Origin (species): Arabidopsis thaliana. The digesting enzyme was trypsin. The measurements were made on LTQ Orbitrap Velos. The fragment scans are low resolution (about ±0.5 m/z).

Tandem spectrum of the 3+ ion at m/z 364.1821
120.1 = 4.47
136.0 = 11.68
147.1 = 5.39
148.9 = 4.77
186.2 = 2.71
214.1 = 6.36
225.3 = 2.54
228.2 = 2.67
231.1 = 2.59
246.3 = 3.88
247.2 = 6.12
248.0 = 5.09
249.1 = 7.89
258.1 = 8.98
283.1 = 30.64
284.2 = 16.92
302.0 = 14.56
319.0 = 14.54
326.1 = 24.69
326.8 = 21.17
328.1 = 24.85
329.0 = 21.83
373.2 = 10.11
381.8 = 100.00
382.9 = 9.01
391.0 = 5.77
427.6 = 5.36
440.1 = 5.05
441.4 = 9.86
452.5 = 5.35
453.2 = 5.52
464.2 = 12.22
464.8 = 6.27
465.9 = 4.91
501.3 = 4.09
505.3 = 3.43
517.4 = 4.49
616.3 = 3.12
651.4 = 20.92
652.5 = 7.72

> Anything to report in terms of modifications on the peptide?
None.

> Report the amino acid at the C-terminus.
Lysine (K)

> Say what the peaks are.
[(147.1, "y(1)"), (246.3, "y(2)"), (249.1, "y(4)^2+"), (651.4, "y(6)"), (326.1, "y(6)^2+"), (440.1, "b(3)"), (228.2, "y(2)-18"), (381.8, "y(7)-18^2+"), (283.1, "a(2)"), (120.1, "imm F"), (136.0, "imm Y"), (652.5, "y(6) 13C")]

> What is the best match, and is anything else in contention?
#1 YFEPGNHVK [confident]

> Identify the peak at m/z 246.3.
m/z 246.3, ion y(2), the last 2 residues (VK), charge 1+.

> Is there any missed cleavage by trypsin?
No missed cleavages.

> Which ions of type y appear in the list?
y1, y2, y4 and y6.